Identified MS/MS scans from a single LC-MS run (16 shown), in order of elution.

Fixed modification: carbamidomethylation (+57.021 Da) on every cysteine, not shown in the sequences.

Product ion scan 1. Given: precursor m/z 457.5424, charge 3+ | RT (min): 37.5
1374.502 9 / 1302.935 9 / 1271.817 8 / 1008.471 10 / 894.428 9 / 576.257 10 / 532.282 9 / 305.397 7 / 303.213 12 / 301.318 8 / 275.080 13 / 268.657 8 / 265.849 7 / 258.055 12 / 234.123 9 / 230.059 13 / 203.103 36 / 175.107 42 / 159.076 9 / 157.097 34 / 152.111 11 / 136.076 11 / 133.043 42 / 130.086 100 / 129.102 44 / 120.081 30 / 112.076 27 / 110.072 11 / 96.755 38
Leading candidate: TTCNFNTNDRK, probability 99%
Elemental formula: C54H87N19O21S | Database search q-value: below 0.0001
Peak identities: 120.08 (immonium F); 129.10 (y1-H2O); 130.09 (y1-NH3); 133.04 (immonium C(cam)); 152.11 (y2++); 175.11 (a2); 203.10 (b2); 275.08 (CN internal); 303.21 (y2); 532.28 (y4); 576.26 (y9-NH3++); 894.43 (y7); 1008.47 (y8)

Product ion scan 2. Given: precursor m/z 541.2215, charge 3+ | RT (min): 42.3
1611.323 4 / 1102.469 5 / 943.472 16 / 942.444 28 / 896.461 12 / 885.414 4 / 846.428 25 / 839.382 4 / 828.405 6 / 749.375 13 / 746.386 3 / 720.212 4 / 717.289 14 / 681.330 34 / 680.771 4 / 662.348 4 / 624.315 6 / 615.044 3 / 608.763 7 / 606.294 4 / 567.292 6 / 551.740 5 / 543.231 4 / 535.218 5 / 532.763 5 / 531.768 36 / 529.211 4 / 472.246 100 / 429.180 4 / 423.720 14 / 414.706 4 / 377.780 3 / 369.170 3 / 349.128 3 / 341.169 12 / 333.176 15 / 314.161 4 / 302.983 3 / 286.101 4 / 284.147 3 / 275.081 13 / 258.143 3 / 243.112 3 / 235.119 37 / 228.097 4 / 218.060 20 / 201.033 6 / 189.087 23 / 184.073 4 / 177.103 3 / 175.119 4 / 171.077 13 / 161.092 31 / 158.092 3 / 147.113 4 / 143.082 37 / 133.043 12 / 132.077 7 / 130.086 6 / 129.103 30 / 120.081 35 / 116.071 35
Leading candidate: STGCNCGGFGGPHGEK, probability 99%
Elemental formula: C64H96N22O24S2 | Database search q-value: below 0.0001
Peak identities: 120.08 (immonium F); 129.10 (y1-H2O); 130.09 (y1-NH3); 133.04 (immonium C(cam)); 147.11 (y1); 161.09 (a2); 171.08 (b2-H2O); 189.09 (b2); 228.10 (b3-H2O); 258.14 (y2-H2O); 275.08 (CGG internal); 284.15 (y5++); 333.18 (y3); 341.17 (y7++); 414.71 (y8++); 535.22 (parent-H2O+++); 543.23 (y11-NH3++); 551.74 (y11++); 567.29 (y5); 606.29 (y6-H2O); 608.76 (y12++); 624.32 (y6); 681.33 (y7); 717.29 (y14++); 720.21 (b7-NH3); 828.41 (y8); 885.41 (y9); 942.44 (y10); 1102.47 (y11)

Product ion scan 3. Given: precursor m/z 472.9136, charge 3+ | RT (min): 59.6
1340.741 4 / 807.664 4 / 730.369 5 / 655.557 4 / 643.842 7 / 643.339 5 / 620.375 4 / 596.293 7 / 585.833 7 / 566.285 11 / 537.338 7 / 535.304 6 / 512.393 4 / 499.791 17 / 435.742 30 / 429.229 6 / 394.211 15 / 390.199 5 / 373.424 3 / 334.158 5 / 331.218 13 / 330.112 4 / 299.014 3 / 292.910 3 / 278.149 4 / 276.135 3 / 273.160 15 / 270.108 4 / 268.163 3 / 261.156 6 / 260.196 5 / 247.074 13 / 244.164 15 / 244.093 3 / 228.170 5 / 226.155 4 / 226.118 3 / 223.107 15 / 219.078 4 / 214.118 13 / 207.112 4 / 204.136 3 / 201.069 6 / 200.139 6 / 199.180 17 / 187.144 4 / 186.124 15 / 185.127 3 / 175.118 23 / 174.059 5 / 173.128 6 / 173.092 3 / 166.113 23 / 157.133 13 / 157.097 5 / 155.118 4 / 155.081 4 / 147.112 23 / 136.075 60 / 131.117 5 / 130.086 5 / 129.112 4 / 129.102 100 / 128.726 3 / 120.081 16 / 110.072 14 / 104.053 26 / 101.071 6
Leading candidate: MDTAKPIDVDRR, probability 99%
Elemental formula: C58H101N19O20S | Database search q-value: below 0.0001
Peak identities: 104.05 (immonium M); 129.11 (immonium R); 166.11 (y2++); 175.12 (y1); 219.08 (a2); 247.07 (b2); 273.16 (y4++); 330.11 (b3-H2O); 331.22 (y2); 429.23 (y11+++); 435.74 (y7++); 499.79 (y8++); 535.30 (y9++); 585.83 (y10++); 643.34 (y11++); 643.84 (y11++ isotope)

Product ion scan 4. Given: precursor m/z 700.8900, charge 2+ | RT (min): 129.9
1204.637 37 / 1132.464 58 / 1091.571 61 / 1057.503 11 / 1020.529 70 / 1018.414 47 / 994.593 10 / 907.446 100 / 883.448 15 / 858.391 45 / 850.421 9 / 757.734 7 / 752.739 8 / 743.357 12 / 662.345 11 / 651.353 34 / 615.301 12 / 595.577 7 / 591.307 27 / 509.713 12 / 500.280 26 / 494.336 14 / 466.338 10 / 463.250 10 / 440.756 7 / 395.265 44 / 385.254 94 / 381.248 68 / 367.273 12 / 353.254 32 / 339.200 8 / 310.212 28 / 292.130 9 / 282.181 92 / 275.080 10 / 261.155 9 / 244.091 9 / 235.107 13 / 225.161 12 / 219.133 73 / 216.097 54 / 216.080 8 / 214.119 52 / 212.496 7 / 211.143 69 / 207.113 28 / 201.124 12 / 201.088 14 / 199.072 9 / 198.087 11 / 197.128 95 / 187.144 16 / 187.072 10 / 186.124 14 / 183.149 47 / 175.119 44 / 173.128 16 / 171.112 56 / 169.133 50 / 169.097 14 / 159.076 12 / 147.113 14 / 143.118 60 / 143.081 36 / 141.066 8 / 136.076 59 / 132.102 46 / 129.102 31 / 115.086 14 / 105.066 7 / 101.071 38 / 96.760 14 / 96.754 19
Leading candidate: VPLAIGSTAGATTNK, probability 99%
Elemental formula: C60H105N17O21 | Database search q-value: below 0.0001
Peak identities: 129.10 (y1-H2O); 147.11 (y1); 169.13 (a2); 197.13 (b2); 261.16 (y2); 282.18 (PLA internal); 310.21 (b3); 353.25 (a4); 381.25 (b4); 395.27 (PLAI internal); 463.25 (y4); 466.34 (a5); 494.34 (b5); 591.31 (y6); 651.35 (y14++); 662.35 (y7); 850.42 (y9); 907.45 (y10); 1020.53 (y11); 1091.57 (y12)

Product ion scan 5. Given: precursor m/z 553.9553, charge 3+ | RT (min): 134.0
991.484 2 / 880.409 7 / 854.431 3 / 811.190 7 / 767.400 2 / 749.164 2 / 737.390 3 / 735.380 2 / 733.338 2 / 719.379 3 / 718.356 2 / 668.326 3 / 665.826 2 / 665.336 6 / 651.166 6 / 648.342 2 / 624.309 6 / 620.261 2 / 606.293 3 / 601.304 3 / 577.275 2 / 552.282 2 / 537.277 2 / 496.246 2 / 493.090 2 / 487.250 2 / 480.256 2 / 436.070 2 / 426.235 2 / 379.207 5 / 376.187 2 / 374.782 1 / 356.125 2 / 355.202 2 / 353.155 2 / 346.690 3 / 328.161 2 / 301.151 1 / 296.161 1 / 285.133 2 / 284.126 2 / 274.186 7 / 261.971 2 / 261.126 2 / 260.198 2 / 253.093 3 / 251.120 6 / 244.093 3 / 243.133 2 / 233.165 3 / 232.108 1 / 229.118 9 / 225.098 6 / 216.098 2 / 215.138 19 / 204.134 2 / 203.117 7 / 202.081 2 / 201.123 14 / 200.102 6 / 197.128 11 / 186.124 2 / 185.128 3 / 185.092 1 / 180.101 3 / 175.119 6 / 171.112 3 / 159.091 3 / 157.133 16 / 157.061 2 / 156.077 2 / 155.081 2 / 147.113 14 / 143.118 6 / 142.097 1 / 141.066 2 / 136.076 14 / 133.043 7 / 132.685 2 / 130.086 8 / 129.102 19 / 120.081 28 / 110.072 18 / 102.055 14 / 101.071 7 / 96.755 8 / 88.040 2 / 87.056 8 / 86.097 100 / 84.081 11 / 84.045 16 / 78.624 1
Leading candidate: ELAQQVHSVSTTFGR, probability 98%
Elemental formula: C71H114N22O24 | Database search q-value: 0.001
Peak identities: 84.05 (immonium E-H2O); 86.10 (immonium L/I); 101.07 (immonium Q); 102.06 (a1); 110.07 (immonium H); 120.08 (immonium F); 157.13 (LA-CO internal); 175.12 (y1); 185.13 (LA internal); 200.10 (AQ internal); 215.14 (a2); 225.10 (HS internal); 243.13 (b2); 296.16 (b3-H2O); 328.16 (AQQ internal); 379.21 (y3); 480.26 (y4); 487.25 (y9-H2O++); 496.25 (y9++); 537.28 (y10-NH3++); 552.28 (b5-H2O); 601.30 (y11-NH3++); 665.34 (y12-NH3++); 668.33 (y6); 767.40 (y7); 854.43 (y8); 991.48 (y9)

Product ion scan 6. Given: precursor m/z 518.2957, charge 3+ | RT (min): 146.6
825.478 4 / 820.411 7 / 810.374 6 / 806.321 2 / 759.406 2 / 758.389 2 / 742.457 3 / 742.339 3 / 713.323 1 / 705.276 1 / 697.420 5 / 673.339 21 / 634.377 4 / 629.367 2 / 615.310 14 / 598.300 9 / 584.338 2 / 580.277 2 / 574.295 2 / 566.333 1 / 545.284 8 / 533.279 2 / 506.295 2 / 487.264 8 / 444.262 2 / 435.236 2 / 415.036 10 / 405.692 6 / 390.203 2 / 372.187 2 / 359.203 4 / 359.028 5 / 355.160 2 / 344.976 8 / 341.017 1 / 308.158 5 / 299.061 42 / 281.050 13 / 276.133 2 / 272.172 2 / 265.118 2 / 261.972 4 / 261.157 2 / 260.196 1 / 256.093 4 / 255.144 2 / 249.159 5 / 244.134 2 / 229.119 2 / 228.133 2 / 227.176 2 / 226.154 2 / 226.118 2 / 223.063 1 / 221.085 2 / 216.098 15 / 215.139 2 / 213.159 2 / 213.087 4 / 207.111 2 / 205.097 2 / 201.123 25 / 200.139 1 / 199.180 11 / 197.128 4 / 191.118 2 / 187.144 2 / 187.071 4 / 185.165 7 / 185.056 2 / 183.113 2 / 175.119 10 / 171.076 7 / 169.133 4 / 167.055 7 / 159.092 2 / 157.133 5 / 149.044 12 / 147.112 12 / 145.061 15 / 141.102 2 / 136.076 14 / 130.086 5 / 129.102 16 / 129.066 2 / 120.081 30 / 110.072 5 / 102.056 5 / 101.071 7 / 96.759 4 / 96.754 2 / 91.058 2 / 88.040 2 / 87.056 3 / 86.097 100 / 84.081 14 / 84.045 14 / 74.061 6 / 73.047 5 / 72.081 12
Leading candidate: KGPSLTIQIPQENK, probability 98%
Elemental formula: C68H117N19O22 | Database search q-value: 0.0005
Peak identities: 74.06 (y1++); 84.05 (immonium E-H2O); 84.08 (immonium K-NH3); 86.10 (immonium L/I); 87.06 (immonium N); 101.07 (immonium Q); 102.06 (immonium E); 129.10 (y1-H2O); 130.09 (y1-NH3); 147.11 (y1); 244.13 (y2-NH3); 261.16 (y2); 308.16 (y5++); 355.16 (PQE internal); 372.19 (y3-H2O); 390.20 (y3); 566.33 (b6-H2O); 584.34 (b6); 615.31 (y5); 697.42 (b7); 825.48 (b8)

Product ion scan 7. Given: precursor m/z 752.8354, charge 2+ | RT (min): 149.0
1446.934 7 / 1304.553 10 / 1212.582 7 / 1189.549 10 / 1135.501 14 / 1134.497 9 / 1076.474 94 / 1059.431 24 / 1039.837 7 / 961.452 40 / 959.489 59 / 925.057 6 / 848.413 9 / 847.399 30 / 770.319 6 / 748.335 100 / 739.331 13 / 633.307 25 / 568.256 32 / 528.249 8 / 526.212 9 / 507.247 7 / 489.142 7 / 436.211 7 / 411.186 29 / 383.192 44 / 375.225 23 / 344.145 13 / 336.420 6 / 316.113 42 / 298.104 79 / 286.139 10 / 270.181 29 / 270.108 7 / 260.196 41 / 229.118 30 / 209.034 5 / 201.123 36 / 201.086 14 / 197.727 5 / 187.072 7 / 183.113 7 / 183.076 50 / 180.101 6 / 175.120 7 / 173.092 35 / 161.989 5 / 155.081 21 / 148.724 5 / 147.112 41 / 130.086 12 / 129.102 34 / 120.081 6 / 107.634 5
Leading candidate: EADLDNVDEEDLK, probability 99%
Elemental formula: C61H97N15O29 | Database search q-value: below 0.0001
Peak identities: 129.10 (y1-H2O); 130.09 (y1-NH3); 147.11 (y1); 173.09 (a2); 183.08 (b2-H2O); 187.07 (AD internal); 201.09 (b2); 201.12 (DL-CO internal); 229.12 (DL internal); 260.20 (y2); 298.10 (b3-H2O); 316.11 (b3); 344.15 (DLD internal); 375.23 (y3); 411.19 (b4-H2O); 489.14 (DEED internal); 526.21 (b5-H2O); 633.31 (y5); 739.33 (b7-H2O); 748.34 (y6); 847.40 (y7); 961.45 (y8); 1076.47 (y9); 1189.55 (y10)

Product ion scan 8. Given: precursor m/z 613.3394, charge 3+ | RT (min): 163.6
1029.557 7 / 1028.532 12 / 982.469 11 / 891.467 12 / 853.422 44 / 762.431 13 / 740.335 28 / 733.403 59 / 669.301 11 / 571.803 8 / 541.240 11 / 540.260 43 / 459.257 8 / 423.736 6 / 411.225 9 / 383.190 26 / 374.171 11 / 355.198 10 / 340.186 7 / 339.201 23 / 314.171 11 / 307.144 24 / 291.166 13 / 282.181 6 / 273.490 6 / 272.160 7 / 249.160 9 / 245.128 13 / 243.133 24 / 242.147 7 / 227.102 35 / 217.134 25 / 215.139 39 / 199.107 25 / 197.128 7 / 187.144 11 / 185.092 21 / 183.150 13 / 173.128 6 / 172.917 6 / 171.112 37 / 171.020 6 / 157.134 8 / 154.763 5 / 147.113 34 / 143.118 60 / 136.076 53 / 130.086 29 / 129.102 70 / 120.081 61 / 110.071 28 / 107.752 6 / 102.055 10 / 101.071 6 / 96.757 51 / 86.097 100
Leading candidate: VATTPIQVHEVASTLGSK, probability 90%
Elemental formula: C80H136N22O27 | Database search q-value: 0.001
Peak identities: 86.10 (immonium L/I); 101.07 (immonium Q); 102.06 (immonium E); 110.07 (immonium H); 129.10 (y1-H2O); 130.09 (y1-NH3); 143.12 (a2); 147.11 (y1); 171.11 (b2); 272.16 (b3); 291.17 (y3); 339.20 (PIQ internal); 355.20 (b4-H2O); 733.40 (y14++); 762.43 (y8); 891.47 (y9); 1028.53 (y10)
Probable co-eluting peptide: FPELAQAYCK, charge 2, m/z 613.80; its peaks: 245.13 (b2); 307.14 (y2); 374.17 (b3); 541.24 (y4); 669.30 (y5); 740.34 (y6); 853.42 (y7); 982.47 (y8)

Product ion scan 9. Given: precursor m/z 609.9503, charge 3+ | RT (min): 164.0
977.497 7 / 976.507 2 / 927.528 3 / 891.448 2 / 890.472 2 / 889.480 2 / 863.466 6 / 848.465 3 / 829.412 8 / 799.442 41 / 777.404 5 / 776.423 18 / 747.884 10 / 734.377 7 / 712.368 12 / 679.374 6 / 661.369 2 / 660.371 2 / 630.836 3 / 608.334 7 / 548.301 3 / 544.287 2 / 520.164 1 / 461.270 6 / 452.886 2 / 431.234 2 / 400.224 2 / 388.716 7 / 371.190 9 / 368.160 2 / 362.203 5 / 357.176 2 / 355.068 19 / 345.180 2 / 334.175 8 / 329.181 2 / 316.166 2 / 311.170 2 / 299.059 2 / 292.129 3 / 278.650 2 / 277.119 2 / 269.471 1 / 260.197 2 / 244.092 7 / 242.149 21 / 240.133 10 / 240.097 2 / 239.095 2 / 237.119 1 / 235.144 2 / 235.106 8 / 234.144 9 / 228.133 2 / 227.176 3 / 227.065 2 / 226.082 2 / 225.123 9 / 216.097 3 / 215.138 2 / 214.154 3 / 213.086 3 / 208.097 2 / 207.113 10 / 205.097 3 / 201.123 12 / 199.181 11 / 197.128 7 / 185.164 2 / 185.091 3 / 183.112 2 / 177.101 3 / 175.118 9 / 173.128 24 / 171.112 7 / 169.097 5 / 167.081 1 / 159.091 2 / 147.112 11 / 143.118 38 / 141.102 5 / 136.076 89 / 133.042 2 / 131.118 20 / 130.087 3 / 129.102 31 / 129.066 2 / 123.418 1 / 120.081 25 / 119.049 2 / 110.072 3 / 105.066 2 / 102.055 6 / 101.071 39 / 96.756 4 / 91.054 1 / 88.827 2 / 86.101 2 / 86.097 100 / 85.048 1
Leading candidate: SLQDDSYQDPAFVQSK, probability 99%
Elemental formula: C79H118N20O30 | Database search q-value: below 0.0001
Peak identities: 86.10 (immonium L/I); 101.07 (immonium Q); 120.08 (immonium F); 129.10 (y1-H2O); 130.09 (y1-NH3); 136.08 (immonium Y); 141.10 (PA-CO internal); 147.11 (y1); 169.10 (PA internal); 173.13 (a2); 183.11 (b2-H2O); 185.09 (DP-CO internal); 201.12 (b2); 213.09 (DP internal); 214.15 (LQ-CO internal); 216.10 (QS internal); 228.13 (VQ internal); 234.14 (y2); 242.15 (LQ internal); 244.09 (QD internal); 292.13 (YQ internal); 311.17 (b3-H2O); 316.17 (PAF internal); 329.18 (b3); 345.18 (y3-NH3); 357.18 (LQD internal); 362.20 (y3); 388.72 (y7++); 461.27 (y4); 608.33 (y5); 661.37 (y6-H2O); 679.37 (y6); 776.42 (y7); 891.45 (y8)
Probable co-eluting peptide: GIYAYGFEKPSAIQQR, charge 3, m/z 609.98; its peaks: 171.11 (b2); 175.12 (y1); 334.18 (b3); 431.23 (y3); 799.44 (y7); 927.53 (y8)

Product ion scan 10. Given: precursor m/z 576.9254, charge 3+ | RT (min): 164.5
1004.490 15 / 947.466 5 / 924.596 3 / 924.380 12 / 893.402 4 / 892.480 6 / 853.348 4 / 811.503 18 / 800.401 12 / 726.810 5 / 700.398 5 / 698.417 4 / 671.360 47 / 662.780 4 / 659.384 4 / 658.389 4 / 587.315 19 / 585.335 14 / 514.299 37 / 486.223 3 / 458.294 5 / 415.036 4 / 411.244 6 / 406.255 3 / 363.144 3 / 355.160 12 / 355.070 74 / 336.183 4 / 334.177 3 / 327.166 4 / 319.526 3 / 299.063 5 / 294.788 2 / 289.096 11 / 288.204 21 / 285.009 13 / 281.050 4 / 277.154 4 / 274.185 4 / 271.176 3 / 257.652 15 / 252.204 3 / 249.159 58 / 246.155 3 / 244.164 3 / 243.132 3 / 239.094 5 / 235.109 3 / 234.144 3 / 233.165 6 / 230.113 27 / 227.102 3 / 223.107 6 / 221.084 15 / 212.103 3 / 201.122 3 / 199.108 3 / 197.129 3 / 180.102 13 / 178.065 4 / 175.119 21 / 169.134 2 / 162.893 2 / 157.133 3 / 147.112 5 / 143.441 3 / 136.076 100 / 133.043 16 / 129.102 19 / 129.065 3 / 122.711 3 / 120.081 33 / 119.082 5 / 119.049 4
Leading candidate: YIGACCGFEPYHVR, probability 99%
Elemental formula: C77H109N21O21S2 | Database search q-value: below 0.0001
Peak identities: 120.08 (immonium F); 133.04 (immonium C(cam)); 136.08 (immonium Y); 175.12 (y1); 249.16 (a2); 274.19 (y2); 277.15 (b2); 289.10 (GAC internal); 334.18 (b3); 336.18 (y5++); 411.24 (y3); 662.78 (y10++); 671.36 (y5); 726.81 (y12++); 800.40 (y6); 947.47 (y7); 1004.49 (y8)

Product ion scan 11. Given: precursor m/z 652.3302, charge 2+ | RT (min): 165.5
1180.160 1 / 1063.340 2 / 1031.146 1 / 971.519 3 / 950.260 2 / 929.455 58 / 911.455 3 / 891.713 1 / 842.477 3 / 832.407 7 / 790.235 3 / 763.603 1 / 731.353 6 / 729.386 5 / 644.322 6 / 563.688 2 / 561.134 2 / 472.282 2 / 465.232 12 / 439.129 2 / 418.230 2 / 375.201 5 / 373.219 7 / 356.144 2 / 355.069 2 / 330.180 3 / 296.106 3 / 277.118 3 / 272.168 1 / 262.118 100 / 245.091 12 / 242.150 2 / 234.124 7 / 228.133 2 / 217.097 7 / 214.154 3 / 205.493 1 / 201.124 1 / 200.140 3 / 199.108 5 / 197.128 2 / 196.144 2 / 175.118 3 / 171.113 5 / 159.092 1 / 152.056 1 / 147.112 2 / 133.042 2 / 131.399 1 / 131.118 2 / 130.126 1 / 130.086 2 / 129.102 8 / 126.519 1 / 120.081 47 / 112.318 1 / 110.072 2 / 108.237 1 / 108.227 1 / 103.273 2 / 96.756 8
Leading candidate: FNIPTSPEEAAK, probability 99%
Elemental formula: C58H90N14O20 | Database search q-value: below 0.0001
Peak identities: 120.08 (immonium F); 129.10 (y1-H2O); 130.09 (y1-NH3); 147.11 (y1); 171.11 (PT-CO internal); 199.11 (PT internal); 200.14 (y2-H2O); 201.12 (y2-NH3); 228.13 (NI internal); 234.12 (a2); 245.09 (b2-NH3); 262.12 (b2); 356.14 (PEE internal); 375.20 (b3); 418.23 (y4); 465.23 (y9++); 644.32 (y6); 731.35 (y7); 832.41 (y8); 911.46 (y9-H2O); 929.46 (y9)

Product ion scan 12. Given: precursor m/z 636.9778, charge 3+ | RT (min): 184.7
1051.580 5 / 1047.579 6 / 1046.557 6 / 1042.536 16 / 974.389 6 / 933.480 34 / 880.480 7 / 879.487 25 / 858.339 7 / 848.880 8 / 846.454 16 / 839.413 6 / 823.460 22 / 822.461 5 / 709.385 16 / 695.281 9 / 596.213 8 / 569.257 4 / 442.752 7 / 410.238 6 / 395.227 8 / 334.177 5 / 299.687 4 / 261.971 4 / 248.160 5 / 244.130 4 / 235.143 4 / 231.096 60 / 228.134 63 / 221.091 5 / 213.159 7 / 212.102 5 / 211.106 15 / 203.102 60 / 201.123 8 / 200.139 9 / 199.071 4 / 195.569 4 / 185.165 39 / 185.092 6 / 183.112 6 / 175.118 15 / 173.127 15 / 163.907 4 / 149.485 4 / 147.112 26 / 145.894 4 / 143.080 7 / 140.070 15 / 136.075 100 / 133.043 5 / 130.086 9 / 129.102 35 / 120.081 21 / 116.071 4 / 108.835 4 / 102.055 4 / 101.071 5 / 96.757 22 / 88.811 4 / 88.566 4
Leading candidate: LVERPLDIDYVCCEK, probability 90%
Elemental formula: C82H133N21O27S2 | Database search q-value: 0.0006
Peak identities: 102.06 (immonium E); 129.10 (y1-H2O); 130.09 (y1-NH3); 133.04 (immonium C(cam)); 136.08 (immonium Y); 147.11 (y1); 185.17 (a2); 213.16 (b2); 596.21 (y4); 695.28 (y5); 823.46 (b7); 848.88 (y13++); 858.34 (y6); 1051.58 (b9)

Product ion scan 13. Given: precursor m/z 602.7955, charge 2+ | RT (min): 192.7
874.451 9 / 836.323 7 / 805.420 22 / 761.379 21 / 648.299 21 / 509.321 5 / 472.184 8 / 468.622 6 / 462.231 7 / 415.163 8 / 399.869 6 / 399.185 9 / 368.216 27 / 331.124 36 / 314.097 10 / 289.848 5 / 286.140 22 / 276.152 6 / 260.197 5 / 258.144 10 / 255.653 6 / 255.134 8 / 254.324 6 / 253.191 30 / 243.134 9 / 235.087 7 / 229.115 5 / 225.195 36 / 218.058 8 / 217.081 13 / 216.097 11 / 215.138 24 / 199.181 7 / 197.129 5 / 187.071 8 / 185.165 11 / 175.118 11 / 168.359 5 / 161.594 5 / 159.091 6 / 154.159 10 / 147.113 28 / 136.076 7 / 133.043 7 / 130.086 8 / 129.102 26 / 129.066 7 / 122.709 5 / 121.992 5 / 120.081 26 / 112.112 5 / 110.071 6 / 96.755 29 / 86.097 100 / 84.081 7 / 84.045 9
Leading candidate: TNDLLGEWEK, probability 99%
Elemental formula: C53H81N13O19 | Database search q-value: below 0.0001
Peak identities: 84.05 (immonium E-H2O); 84.08 (immonium K-NH3); 86.10 (immonium L/I); 129.10 (y1-H2O); 130.09 (y1-NH3); 147.11 (y1); 159.09 (immonium W); 216.10 (b2); 258.14 (y2-H2O); 276.15 (y2); 314.10 (b3-NH3); 331.12 (b3); 462.23 (y3); 648.30 (y5); 761.38 (y6); 874.45 (y7)

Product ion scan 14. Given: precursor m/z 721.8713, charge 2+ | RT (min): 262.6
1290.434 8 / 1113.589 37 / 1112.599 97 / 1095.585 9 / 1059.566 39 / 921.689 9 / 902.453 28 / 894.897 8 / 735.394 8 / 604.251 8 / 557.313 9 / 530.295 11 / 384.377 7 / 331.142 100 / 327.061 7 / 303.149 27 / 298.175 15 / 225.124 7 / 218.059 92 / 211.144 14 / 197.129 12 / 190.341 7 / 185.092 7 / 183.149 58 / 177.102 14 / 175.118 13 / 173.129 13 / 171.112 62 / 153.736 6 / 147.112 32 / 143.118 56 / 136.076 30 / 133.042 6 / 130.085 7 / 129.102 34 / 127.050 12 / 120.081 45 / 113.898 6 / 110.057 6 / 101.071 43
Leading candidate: CGLPISTYFSAVK, probability 90%
Elemental formula: C66H103N15O19S | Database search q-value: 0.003
Peak identities: 120.08 (immonium F); 129.10 (y1-H2O); 130.09 (y1-NH3); 133.04 (a1); 136.08 (immonium Y); 143.12 (GL-CO internal); 147.11 (y1); 171.11 (GL internal); 183.15 (LP-CO internal); 211.14 (LP internal); 218.06 (b2); 298.18 (PIS internal); 303.15 (a3); 331.14 (b3); 902.45 (y8); 1112.60 (y10)

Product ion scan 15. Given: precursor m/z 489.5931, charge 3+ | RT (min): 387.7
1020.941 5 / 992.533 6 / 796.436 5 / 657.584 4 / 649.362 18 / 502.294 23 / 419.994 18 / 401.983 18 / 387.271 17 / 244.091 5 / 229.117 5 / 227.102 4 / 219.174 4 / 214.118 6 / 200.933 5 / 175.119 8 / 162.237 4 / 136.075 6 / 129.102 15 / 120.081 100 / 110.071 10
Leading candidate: TNVNEIFFDLVR, probability 90%
Elemental formula: C67H103N17O20 | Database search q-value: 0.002
Peak identities: 120.08 (immonium F); 175.12 (y1); 214.12 (NV internal); 229.12 (DL internal); 244.09 (NE internal); 387.27 (y3); 502.29 (y4); 649.36 (y5); 796.44 (y6)

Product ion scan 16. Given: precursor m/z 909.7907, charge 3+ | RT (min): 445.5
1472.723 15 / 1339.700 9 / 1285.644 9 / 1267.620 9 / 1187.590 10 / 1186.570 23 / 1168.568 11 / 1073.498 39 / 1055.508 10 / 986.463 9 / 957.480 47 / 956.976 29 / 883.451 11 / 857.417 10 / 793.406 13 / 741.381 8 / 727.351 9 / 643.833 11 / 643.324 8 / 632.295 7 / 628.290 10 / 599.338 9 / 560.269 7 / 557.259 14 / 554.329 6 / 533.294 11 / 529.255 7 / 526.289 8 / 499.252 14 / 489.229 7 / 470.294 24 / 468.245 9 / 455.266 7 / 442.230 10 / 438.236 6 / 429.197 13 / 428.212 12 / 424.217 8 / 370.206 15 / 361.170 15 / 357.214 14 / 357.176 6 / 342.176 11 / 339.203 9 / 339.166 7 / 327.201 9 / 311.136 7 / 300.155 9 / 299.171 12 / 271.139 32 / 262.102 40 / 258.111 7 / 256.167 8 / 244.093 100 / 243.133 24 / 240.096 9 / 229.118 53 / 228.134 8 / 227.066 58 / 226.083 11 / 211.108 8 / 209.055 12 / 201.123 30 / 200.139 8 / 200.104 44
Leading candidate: LSVGIEETEDLVADLEQALAAAQVEN, probability 90%
Elemental formula: C116H191N29O46 | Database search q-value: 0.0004
Peak identities: 201.12 (b2); 244.09 (y2-H2O); 256.17 (ALA internal); 262.10 (y2); 271.14 (AAQ internal); 299.17 (AQV internal); 300.16 (GIE internal); 327.20 (ALAA internal); 339.17 (QVE-H2O internal); 339.20 (b4-H2O); 342.18 (AAAQ internal); 357.18 (QVE internal); 357.21 (b4); 361.17 (y3); 370.21 (AAQV internal); 428.21 (AQVE internal); 429.20 (GIEE internal); 442.23 (LEQA internal); 470.29 (b5); 489.23 (y4); 560.27 (y5); 599.34 (b6); 1073.50 (b10); 1168.57 (b11-H2O); 1186.57 (b11); 1267.62 (b12-H2O); 1285.64 (b12)

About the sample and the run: The sample originates from Trichoplax sp. H2. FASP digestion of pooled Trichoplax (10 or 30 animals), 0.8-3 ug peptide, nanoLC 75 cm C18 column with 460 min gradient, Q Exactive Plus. Experimental condition: material: whole animals. Proteolysis: trypsin. The method of fragmentation was HCD.